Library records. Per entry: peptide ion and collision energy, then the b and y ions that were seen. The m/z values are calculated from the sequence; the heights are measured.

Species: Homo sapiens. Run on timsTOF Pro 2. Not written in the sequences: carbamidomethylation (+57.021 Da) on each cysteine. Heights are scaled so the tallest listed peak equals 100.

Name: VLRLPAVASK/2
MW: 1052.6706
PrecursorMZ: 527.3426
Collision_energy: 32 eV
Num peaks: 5
482.345 68 b4
650.435 74 b6
749.503 98 b7
820.540 85 b8
907.572 100 b9

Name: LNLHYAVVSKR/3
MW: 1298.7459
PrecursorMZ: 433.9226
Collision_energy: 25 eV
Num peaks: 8
390.246 80 y3
489.314 85 y4
588.383 70 y5
593.838 39 y10^2
641.341 87 b5
659.420 44 y6
712.378 22 b6
822.483 100 y7

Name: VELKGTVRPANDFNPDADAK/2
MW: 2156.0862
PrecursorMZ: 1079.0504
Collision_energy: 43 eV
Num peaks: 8
404.214 43 y4
616.294 48 y6
730.337 100 y7
883.536 30 b8
992.432 28 y9
1280.696 85 b12
1430.666 30 y13
1541.807 24 b14

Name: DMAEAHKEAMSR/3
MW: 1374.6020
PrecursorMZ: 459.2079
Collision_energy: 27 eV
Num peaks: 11
247.075 100 b2
328.129 67 b6^2
361.187 84 y6^2
429.716 83 y7^2
464.229 27 y4
518.192 61 b5
565.275 52 y10^2
593.271 65 y5
630.795 69 y11^2
721.366 56 y6
858.425 27 y7

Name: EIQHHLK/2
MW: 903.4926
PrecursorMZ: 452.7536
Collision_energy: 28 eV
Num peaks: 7
243.134 75 b2
397.256 38 y3
508.251 100 b4
534.315 93 y4
645.310 55 b5
662.373 27 y5
758.394 44 b6

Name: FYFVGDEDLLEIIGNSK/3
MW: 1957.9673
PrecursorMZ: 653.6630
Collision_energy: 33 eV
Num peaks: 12
311.139 37 b2
405.209 62 y4
458.207 31 b3
518.293 32 y5
557.276 100 b4
631.377 32 y6
760.420 39 y7
858.367 96 b7
873.504 30 y8
973.394 62 b8
1086.478 20 b9
1328.604 14 b11

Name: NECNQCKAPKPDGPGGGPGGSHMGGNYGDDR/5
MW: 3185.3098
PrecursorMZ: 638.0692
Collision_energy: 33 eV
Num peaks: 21
290.146 75 y2
370.154 30 y6^2
404.123 70 b3
462.194 35 y4
561.225 75 y10^2
604.741 21 y11^2
625.258 31 y5
633.252 38 y12^2
646.225 15 b5
661.763 32 y13^2
738.800 93 y15^2
739.301 61 y6
767.310 55 y16^2
795.821 38 y17^2
796.322 17 y7
853.344 58 y8
930.372 58 y20^2
934.351 83 b7
978.898 100 y21^2
984.384 56 y9
1091.472 34 y23^2

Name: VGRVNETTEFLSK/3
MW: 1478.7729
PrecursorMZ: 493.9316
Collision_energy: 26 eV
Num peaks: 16
234.145 68 y2
328.180 46 b6^2
378.704 41 b7^2
412.267 67 b4
413.221 78 y7^2
493.749 100 b9^2
494.297 56 y4
526.310 30 b5
623.340 39 y5
655.352 29 b6
667.341 41 b12^2
690.859 27 y12^2
724.388 77 y6
825.435 24 y7
954.478 13 y8
1133.559 62 b10